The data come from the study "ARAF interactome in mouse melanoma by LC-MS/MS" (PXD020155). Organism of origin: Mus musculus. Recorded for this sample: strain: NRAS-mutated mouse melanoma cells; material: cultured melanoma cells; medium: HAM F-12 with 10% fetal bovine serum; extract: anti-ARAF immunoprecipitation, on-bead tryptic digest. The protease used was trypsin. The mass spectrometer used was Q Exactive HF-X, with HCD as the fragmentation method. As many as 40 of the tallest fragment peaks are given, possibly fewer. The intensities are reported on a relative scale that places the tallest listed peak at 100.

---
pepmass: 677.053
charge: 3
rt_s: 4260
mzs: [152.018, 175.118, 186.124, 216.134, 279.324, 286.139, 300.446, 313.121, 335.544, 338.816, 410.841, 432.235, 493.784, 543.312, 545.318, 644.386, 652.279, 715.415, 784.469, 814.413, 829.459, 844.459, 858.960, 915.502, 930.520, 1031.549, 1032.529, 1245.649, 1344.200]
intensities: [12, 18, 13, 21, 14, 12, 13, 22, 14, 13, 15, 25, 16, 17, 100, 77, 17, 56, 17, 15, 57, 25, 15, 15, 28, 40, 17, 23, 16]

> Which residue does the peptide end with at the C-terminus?
Arginine, i.e. R.

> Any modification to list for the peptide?
The answer is no.

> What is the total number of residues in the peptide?
18 residues.

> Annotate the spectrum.
ion	m/z
y1 +R	175.118
y3 +AW	432.235
y4 +L	545.318
y5 +V	644.386
y6 +A	715.415
y7 +N	829.459
y8 +T	930.520
y9 +T	1031.549
y11 +DV	1245.649
b5	543.312
int(SK)	216.134

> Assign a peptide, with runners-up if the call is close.
LSKDVLKDVTTNAVLAWR
Confidence: secure
Other contenders: none